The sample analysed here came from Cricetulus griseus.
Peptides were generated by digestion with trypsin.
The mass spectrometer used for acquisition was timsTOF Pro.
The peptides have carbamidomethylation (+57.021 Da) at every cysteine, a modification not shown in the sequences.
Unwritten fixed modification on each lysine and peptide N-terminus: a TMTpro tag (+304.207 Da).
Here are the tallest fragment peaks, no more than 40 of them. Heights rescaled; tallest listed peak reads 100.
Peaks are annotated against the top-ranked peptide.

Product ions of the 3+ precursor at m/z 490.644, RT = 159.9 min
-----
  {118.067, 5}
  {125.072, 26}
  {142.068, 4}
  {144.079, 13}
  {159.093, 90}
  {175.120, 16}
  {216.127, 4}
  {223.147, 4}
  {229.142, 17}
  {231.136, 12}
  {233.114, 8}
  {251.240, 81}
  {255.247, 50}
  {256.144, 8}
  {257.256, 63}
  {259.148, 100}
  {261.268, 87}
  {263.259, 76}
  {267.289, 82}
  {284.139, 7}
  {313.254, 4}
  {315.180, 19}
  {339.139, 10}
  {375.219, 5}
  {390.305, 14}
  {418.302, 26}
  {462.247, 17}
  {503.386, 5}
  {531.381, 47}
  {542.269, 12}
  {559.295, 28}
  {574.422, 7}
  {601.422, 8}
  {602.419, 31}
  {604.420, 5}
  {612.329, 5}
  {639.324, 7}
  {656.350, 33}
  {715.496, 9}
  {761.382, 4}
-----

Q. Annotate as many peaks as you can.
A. y(1) +R 175.120; y(3) +WT 462.247; y(4) +P 559.295; y(5) +P 656.350; b(1) +I 418.302; b(2) +L 531.381; b(3) +A 602.419; b(4) +L 715.496; y(4)-17 542.269; y(5)-17 639.324; a(1) 390.305; a(2) 503.386; a(3) 574.422; immonium W 159.093

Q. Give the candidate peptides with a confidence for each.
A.
#1 ILALVPPWTR (confidence 99%)

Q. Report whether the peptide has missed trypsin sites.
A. None were missed.